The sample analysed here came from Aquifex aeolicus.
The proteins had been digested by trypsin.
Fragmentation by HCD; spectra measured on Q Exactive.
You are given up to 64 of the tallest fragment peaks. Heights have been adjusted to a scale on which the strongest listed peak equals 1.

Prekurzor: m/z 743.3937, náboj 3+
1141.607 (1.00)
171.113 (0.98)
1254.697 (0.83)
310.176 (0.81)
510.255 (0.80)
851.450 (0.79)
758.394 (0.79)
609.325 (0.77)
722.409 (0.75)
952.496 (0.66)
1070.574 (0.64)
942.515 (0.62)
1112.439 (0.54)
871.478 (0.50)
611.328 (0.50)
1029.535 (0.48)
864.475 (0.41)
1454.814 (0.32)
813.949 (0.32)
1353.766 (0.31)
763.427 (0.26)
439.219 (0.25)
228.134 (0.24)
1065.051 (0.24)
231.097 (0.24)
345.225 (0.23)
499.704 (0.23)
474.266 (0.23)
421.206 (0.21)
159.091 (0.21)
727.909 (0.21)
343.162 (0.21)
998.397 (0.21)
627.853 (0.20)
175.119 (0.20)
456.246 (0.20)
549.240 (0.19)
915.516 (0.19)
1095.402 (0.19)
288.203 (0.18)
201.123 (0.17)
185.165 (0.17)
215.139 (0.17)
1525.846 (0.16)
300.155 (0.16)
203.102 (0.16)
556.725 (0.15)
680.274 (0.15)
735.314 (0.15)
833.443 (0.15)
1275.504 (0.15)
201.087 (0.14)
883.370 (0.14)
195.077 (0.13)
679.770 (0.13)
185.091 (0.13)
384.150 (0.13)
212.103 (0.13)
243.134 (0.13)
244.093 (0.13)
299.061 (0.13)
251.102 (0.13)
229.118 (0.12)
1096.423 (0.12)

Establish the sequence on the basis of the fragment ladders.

The precursor is at m/z 743.3937, its charge is 3+, and its neutral mass is 2227.159 Da.

y series from the C-terminal end, starting value H2O + H+ (19.018):
y1 175.119: +156.101 = R
y2 288.203: +113.084 = L/I
y3 345.225: +57.022 = G
y4 474.266: +129.041 = E
y5 611.328: +137.062 = H
y6 758.394: +147.066 = F
y7 871.478: +113.084 = L/I
y8 942.515: +71.037 = A
y9 1070.574: +128.059 = Q
y10 1141.607: +71.033 = A
y11 1254.697: +113.090 = L/I
y12 1353.766: +99.069 = V
y13 1454.814: +101.048 = T
y14 1525.846: +71.032 = A
Intact peptide (MH+) less the final y ion: 702.32 = a gap of unknown composition

From a start of one proton (1.007), the b ions read from the N-terminal end:
b2 171.113: +170.106 = possibly A + V, or G + L/I (order not shown)
b3 228.134: +57.021 = G
b4 343.162: +115.028 = D

b 343.162 plus y 1525.846 differs from the neutral mass plus two protons by 360.17 = a gap of unknown composition

Partial sequence: {170.106}GD{360.17}ATVLAQALFHEGLR. L stands for leucine or isoleucine, which have the same mass.

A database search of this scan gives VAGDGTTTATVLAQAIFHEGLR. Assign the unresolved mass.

Gap 170.106 -> VA (170.106)
Gap 360.17 -> GTTT (360.164)
The whole peptide comes to 2227.160 Da, against 2227.159 measured.

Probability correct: 0.99
Fragment ions:
175.119	y1
288.203	y2
345.225	y3
474.266	y4
611.328	y5
758.394	y6
871.478	y7
942.515	y8
1070.574	y9
1141.607	y10
1254.697	y11
627.853	y11^2
1353.766	y12
1454.814	y13
727.909	y13^2
1525.846	y14
763.427	y14^2
813.949	y15^2
864.475	y16^2
1029.535	y20^2
1065.051	y21^2
171.113	b2
228.134	b3
343.162	b4
185.091	TT-H2O internal
201.123	TV internal
203.102	TT internal
244.093	AGD internal
300.155	EGL internal